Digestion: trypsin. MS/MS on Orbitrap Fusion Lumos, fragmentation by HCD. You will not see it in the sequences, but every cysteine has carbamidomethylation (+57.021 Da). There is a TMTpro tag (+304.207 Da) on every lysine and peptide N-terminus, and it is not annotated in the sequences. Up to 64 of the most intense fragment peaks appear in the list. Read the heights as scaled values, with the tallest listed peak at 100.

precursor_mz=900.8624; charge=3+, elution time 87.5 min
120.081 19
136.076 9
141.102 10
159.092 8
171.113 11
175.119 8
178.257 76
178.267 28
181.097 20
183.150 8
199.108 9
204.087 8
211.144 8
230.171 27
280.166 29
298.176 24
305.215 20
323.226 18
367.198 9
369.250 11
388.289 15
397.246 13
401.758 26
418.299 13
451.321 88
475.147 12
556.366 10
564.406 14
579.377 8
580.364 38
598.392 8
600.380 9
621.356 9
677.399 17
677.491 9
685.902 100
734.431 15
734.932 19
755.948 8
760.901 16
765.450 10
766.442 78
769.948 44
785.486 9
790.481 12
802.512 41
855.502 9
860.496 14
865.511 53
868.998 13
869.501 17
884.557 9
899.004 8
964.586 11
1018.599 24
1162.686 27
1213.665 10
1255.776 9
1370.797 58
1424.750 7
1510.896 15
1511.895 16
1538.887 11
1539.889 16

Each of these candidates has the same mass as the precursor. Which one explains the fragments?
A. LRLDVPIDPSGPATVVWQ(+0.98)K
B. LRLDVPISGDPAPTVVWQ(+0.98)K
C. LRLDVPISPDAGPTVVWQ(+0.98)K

Candidate B. The number of matched b and y ions is 11 for A, 17 for B and 13 for C.

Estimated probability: 0.99
Identified fragments: b10++ 685.902, y1 451.321, y3 766.442, b10 1370.797, y4 865.511, b12++ 769.948, b4 802.512, y2 580.364, internal PIS-H2O 280.166, y7 1162.686, b4++ 401.758, internal PIS 298.176, whole tag 305.215, internal PT-H2O 181.097, b11++ isotope 734.932, b14++ isotope 869.501, b12 isotope 1539.889, a12 isotope 1511.895, a12 1510.896, b11++ 734.431, b1 418.299, internal VPIS 397.246, b14++ 868.998, b12 1538.887, internal PT-CO 171.113, y5 964.586, b7++ 556.366, internal PAPT 367.198, b5-NH3 884.557, internal PT 199.108, b4-NH3 785.486, b9 1255.776, internal PI-CO 183.150, internal PI 211.144, imm W 159.092